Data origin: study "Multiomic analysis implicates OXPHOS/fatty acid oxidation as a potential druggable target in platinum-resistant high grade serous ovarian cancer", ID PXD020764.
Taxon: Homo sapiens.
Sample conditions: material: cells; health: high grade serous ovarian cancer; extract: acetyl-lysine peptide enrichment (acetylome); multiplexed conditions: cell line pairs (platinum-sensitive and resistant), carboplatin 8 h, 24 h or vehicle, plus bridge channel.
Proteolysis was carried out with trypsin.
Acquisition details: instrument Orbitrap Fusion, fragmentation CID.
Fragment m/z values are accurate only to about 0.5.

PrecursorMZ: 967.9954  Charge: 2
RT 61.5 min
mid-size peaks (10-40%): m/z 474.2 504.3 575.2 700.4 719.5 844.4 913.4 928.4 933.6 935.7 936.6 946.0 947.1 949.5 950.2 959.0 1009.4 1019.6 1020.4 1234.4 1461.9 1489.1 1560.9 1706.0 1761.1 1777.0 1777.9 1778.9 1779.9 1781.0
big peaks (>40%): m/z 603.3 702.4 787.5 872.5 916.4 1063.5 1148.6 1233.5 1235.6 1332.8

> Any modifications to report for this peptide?
Yes, a TMT 6/10/11-plex tag on the N-terminus, carbamidomethylation on C2 and acetylation on K6.

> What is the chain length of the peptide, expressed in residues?
Length: 15 residues.

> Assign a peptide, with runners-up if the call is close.
[TMT6plex]-GC[Carbamidomethyl]GVVK[Acetyl]FESPEVAER [0.99]

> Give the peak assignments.
y4 = 474.2, y6 = 700.4, y7 = 787.5, y8 = 916.4, y9 = 1063.5, y10 = 1233.5, y11 = 1332.8, y13 = 1489.1, b3 = 504.3, b5 = 702.4, b6 = 872.5, b7 = 1019.6, b8 = 1148.6, b9 = 1235.6, b11 = 1461.9, b12 = 1560.9, b14 = 1761.1, a6 = 844.4, a4 or b8^2+ = 575.2, y5 or b4 = 603.3, parent-H2O^2+ = 959.0, b7 isotope = 1020.4, y10 isotope = 1234.4